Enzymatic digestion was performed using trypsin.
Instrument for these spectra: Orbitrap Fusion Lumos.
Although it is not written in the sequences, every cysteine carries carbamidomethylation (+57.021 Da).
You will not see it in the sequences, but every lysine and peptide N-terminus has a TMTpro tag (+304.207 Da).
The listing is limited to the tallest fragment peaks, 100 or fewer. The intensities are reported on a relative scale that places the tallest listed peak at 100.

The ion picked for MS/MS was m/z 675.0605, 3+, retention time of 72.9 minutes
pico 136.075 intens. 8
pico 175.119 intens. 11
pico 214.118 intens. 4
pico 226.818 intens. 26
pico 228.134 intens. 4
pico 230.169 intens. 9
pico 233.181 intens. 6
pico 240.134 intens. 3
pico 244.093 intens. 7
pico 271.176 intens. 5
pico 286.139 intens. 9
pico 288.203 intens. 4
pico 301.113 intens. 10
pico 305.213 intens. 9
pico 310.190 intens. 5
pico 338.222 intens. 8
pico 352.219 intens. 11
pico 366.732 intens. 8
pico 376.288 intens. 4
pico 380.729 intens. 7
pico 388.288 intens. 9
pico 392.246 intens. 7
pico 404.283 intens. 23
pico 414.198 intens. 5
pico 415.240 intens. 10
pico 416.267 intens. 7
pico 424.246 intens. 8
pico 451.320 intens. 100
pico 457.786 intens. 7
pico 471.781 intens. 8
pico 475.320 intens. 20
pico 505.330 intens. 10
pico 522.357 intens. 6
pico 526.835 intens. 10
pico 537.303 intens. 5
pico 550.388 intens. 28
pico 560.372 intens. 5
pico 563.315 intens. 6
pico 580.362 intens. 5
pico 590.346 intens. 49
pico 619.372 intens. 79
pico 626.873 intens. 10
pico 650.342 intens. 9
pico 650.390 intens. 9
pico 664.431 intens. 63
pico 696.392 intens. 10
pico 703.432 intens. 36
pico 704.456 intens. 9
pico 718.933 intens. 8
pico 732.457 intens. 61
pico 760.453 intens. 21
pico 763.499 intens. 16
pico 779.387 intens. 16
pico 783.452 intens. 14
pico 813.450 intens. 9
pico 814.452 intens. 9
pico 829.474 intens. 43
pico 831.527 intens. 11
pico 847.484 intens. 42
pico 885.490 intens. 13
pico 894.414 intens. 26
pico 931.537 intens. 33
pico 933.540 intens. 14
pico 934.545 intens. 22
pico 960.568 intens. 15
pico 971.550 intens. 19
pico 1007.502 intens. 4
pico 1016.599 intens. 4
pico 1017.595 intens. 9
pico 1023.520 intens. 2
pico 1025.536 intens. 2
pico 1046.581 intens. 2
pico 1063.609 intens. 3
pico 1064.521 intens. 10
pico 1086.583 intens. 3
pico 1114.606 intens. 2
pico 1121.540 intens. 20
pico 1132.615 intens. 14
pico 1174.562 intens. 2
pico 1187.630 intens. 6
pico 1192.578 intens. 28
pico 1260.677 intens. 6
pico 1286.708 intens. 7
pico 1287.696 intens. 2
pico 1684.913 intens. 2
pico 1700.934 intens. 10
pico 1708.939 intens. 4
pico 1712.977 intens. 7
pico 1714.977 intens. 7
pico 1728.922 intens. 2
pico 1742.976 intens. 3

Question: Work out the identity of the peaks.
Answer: {"451.320": "y1", "550.388": "y2", "664.431": "y3", "763.499": "y4", "1063.609": "y7", "404.283": "b1", "475.320": "b2", "590.346": "b3", "703.432": "b4", "760.453": "b5", "847.484": "b6", "960.568": "b7", "1017.595": "b8", "1132.615": "b9", "1260.677": "b10", "1046.581": "y7-NH3", "829.474": "b6-H2O", "1114.606": "b9-H2O", "376.288": "a1", "732.457": "a5", "286.139": "internal N[Deamidated]LG", "301.113": "internal GDQ", "414.198": "internal LGDQ", "305.213": "whole tag"}

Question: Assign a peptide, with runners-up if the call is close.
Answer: VAN[Deamidated]LGSLGDQVNVK
Probability: 99%

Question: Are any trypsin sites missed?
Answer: None present.

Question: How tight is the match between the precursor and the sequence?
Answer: Error in ppm: -0.5 (calculated m/z 675.0608).